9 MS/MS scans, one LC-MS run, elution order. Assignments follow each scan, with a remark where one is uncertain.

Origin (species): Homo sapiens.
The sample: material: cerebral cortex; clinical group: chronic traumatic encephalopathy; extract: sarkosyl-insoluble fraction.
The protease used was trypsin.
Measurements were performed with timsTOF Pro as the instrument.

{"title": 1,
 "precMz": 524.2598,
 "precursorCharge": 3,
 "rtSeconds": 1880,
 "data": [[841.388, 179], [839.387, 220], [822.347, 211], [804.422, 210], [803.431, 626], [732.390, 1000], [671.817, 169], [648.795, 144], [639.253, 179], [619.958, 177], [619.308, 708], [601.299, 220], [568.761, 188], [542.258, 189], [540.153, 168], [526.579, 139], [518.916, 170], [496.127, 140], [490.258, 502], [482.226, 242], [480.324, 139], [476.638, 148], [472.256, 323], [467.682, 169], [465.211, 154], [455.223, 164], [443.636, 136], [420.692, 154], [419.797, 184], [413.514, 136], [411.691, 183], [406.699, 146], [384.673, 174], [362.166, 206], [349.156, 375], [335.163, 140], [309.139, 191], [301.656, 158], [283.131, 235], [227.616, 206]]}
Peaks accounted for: 490.258 [y4], 619.308 [y5], 732.390 [y6], 803.431 [y7], 349.156 [b6 2+], 384.673 [b7 2+], 839.387 [b8], 472.256 [y4-H2O], 601.299 [y5-H2O], 283.131 [b5-H2O 2+], 822.347 [b8-NH3]
Candidate: QFSHT[Dehydrated]NAALEEVSR
Posterior probability: 20%
Other contenders: QFS[Dehydrated]HTNAALEEVSR (prob. 15%)
Localization is not certain.
Measured neutral mass: 1569.758 Da

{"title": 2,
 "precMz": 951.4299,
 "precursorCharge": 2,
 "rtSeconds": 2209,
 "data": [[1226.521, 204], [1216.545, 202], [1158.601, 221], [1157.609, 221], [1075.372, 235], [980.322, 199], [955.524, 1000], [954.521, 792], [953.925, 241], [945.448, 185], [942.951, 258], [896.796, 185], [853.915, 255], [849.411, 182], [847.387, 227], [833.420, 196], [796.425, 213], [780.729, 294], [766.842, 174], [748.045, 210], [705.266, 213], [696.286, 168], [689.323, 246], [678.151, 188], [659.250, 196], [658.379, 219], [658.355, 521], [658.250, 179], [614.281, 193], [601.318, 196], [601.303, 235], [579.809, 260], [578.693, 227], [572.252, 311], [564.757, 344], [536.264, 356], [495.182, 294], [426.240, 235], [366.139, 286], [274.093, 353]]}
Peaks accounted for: 658.355 [y6], 614.281 [b6], 1226.521 [b12-H2O]
Candidate: GLEEGQAQ[Deamidated]AGQC[Propionamide]PSLEGR
Posterior probability: 25%
Other contenders: AMSC[Propionamide]PSGEPHASTGREGR via the M+1 peak (prob. 15%); GLEEGQAQAGQC[Propionamide]PSLEGR via the M+1 peak (prob. 15%); GLEEGQAQAGQ[Deamidated]C[Propionamide]PSLEGR (prob. 15%)
Measured neutral mass: 1900.845 Da

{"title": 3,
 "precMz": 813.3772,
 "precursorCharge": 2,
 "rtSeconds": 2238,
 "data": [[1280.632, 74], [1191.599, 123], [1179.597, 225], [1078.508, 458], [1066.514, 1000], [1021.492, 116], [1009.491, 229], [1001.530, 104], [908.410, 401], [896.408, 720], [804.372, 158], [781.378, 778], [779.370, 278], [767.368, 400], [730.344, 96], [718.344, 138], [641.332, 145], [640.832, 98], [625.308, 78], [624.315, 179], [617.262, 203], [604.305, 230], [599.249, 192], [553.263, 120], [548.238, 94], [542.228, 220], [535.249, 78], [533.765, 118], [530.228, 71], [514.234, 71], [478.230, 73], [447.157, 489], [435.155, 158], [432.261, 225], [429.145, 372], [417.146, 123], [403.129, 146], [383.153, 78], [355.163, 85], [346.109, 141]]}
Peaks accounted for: 432.261 [y3], 604.305 [y5], 767.368 [y6], 896.408 [y7], 1009.491 [y8], 1066.514 [y9], 533.765 [y9 2+], 1179.597 [y10], 1280.632 [y11], 640.832 [y11 2+], 346.109 [b3], 447.157 [b4], 617.262 [b6], 730.344 [b7], 429.145 [b4-H2O], 542.228 [b5-H2O], 599.249 [b6-H2O], 804.372 [precursor-H2O 2+], 641.332 [y11 2+ isotope]
Candidate: [Formyl]-AMDTLGIEYGDKER
Posterior probability: 85%
Explained intensity: 59%
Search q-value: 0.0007
Species: Homo sapiens
Measured neutral mass: 1624.740 Da
Stretches of unproven order: A1-D3, G10-D11, K12-R14

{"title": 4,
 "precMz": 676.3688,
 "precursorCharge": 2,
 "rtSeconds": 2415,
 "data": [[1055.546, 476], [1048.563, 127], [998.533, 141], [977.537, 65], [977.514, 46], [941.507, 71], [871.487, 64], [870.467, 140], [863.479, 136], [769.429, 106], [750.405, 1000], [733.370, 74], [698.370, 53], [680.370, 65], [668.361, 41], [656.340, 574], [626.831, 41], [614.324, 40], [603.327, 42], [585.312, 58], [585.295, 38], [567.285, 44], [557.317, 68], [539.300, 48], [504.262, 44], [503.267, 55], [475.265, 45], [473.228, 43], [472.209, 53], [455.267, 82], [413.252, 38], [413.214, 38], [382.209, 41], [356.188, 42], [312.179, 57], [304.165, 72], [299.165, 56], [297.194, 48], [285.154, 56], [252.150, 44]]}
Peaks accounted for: 312.179 [y2], 539.300 [y4], 750.405 [y6], 863.479 [y7], 977.537 [y8], 1048.563 [y9], 626.831 [y11 2+], 304.165 [b3], 733.370 [y6-NH3], 585.295 [b6-NH3]
Candidate: VGFANLPNQVHR
Posterior probability: 99%
Explained intensity: 38%
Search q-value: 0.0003
Species: Homo sapiens
Measured neutral mass: 1350.723 Da
Stretches of unproven order: G2-F3, P7-N8, Q9-V10, H11-R12

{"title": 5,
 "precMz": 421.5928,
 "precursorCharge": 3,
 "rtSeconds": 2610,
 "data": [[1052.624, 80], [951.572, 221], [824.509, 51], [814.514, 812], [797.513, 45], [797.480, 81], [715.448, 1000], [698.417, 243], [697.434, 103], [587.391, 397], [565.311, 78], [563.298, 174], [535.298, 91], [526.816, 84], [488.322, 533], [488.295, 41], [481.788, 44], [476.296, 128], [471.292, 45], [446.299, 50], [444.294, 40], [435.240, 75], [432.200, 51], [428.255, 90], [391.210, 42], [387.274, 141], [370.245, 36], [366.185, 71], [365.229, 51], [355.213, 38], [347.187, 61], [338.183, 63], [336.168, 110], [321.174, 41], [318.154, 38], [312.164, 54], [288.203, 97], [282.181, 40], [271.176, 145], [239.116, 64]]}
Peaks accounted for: 288.203 [y2], 387.274 [y3], 488.322 [y4], 587.391 [y5], 715.448 [y6], 814.514 [y7], 951.572 [y8], 476.296 [y8 2+], 1052.624 [y9], 526.816 [y9 2+], 271.176 [y2-NH3], 370.245 [y3-NH3], 471.292 [y4-NH3], 697.434 [y6-H2O], 698.417 [y6-NH3], 797.480 [y7-NH3], 239.116 [TH internal], 336.168 [PTH internal], 338.183 [THV internal], 428.255 [VQVT internal], 563.298 [PTHVQ internal]
Candidate: LPTHVQVTVLR
Posterior probability: 99%
Explained intensity: 82%
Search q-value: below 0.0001
Species: Homo sapiens
Measured neutral mass: 1261.757 Da
Stretches of unproven order: L1-P2, L10-R11

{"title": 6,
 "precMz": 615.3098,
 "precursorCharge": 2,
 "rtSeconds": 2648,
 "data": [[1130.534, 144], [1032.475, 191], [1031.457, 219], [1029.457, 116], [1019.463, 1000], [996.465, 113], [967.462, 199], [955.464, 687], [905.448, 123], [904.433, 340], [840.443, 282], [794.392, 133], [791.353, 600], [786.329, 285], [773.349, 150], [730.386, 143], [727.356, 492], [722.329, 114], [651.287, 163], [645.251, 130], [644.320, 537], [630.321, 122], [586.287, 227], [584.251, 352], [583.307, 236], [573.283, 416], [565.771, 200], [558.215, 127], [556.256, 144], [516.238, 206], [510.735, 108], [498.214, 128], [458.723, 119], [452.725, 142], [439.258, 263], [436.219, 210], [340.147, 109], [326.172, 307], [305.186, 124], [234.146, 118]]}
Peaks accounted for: none made
Candidate: none found
Measured neutral mass: 1228.605 Da

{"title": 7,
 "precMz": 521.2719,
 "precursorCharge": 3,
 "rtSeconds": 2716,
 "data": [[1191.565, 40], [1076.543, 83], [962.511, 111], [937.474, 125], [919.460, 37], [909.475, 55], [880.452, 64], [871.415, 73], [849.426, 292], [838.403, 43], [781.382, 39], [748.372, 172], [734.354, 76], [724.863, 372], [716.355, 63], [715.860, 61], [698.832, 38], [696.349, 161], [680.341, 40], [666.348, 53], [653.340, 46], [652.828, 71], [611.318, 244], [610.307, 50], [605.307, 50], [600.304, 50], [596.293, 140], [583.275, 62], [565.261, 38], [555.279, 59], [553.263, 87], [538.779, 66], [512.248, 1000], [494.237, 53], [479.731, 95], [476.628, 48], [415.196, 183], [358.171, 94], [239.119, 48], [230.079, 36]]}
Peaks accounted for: 358.171 [y4], 415.196 [y5], 512.248 [y6], 611.318 [y7], 748.372 [y8], 849.426 [y9], 962.511 [y10], 1076.543 [y11], 538.779 [y11 2+], 1191.565 [y12], 596.293 [y12 2+], 652.828 [y13 2+], 696.349 [y14 2+], 724.863 [y15 2+], 600.304 [b6], 715.860 [y15-H2O 2+], 716.355 [y15-NH3 2+], 583.275 [b6-NH3], 230.079 [DN internal]
Candidate: IGSLDNITHVPGGGN[Ammonia-loss]K
Posterior probability: 70%
Measured neutral mass: 1560.794 Da

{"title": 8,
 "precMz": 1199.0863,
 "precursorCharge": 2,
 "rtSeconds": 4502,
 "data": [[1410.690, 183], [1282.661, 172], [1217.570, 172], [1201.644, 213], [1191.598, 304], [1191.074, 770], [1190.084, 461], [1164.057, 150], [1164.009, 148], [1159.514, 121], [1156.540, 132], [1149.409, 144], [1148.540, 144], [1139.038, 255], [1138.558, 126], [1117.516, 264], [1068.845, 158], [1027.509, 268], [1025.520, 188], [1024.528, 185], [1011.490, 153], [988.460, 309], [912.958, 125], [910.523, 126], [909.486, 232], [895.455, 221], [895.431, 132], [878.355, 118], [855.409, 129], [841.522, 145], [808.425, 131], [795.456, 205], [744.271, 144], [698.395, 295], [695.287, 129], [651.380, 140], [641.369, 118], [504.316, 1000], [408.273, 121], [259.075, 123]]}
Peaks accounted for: 504.316 [y4], 641.369 [y5], 698.395 [y6], 795.456 [y7], 909.486 [y8], 1024.528 [y9], 912.958 [y16 2+], 988.460 [b8], 1217.570 [b10], 1117.516 [b20-NH3 2+], 1190.084 [precursor-H2O 2+]
Candidate: GWTLDQC[Propionamide]IQTGVDNPGHPFIK
Posterior probability: 90%
Explained intensity: 39%
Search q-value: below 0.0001
Species: Homo sapiens
Measured neutral mass: 2396.158 Da
Stretches of unproven order: G1-D5, Q6-I8, Q9-T10, G11-V12, P18-K21

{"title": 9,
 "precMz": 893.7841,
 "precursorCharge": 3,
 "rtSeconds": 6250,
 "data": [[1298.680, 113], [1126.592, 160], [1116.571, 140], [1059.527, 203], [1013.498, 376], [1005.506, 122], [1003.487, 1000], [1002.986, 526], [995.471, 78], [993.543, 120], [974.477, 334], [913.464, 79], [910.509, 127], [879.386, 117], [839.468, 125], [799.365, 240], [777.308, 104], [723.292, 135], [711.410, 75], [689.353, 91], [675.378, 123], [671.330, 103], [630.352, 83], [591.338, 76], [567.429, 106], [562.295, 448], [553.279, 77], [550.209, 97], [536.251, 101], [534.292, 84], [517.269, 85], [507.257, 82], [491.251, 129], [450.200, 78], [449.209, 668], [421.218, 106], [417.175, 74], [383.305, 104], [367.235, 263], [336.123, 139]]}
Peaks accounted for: 799.365 [y7], 1013.498 [y9], 507.257 [y9 2+], 1126.592 [y10], 974.477 [y17 2+], 1002.986 [y18 2+], 1059.527 [y19 2+], 336.123 [b3], 449.209 [b4], 562.295 [b5], 675.378 [b6], 995.471 [y9-H2O], 417.175 [GPDF internal], 491.251 [LC[Trioxidation]LL internal], 1003.487 [y18 2+ isotope]
Candidate: ALC[Trioxidation]LLLGPDFFTDVITIETADHAR
Posterior probability: 40%
Measured neutral mass: 2678.330 Da